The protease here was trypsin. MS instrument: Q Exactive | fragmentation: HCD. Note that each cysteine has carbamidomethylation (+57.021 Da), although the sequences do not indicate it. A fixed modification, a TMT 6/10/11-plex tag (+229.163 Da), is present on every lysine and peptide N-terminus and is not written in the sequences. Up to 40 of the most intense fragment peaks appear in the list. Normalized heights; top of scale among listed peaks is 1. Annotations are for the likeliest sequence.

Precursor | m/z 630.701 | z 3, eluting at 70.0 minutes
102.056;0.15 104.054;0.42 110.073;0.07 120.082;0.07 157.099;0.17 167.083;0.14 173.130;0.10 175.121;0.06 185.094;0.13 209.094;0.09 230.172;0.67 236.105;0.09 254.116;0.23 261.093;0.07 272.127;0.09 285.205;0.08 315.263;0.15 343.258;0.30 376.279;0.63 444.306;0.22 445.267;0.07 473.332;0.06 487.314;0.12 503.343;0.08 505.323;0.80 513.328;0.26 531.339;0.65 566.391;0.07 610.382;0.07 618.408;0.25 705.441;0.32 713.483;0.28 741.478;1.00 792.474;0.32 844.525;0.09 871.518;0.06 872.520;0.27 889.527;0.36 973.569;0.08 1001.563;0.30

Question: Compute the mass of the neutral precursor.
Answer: Taking the proton mass 1.00728 off the m/z and then multiplying by 3 gives 1889.081 Da.

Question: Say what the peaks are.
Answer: 102.056 = E immonium | 104.054 = M immonium | 157.099 = SP-CO internal | 167.083 = SP-H2O internal | 185.094 = SP internal | 230.172 = intact tag | 254.116 = PSS-H2O internal | 261.093 = ME internal | 272.127 = PSS internal | 315.263 = a1 | 343.258 = b1 | 376.279 = y1 | 444.306 = b2 | 445.267 = y6++ | 487.314 = y2-H2O | 503.343 = a3 | 505.323 = y2 | 513.328 = b3-H2O | 531.339 = b3 | 610.382 = b4-H2O | 618.408 = y3 | 705.441 = y4 | 713.483 = a5 | 741.478 = b5 | 792.474 = y5 | 844.525 = a6 | 871.518 = y6-H2O | 872.520 = b6 | 889.527 = y6 | 973.569 = a7 | 1001.563 = b7

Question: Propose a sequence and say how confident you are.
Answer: {"ITSPLMEPSSIEK": "99%"}

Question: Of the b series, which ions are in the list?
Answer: b1, b2, b3, b5, b6 and b7.

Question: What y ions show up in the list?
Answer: y1, y2, y3, y4, y5 and y6.

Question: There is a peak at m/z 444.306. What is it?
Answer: The ion at m/z 444.306 is b2, corresponding to the first 2 residues (IT), charge 1+.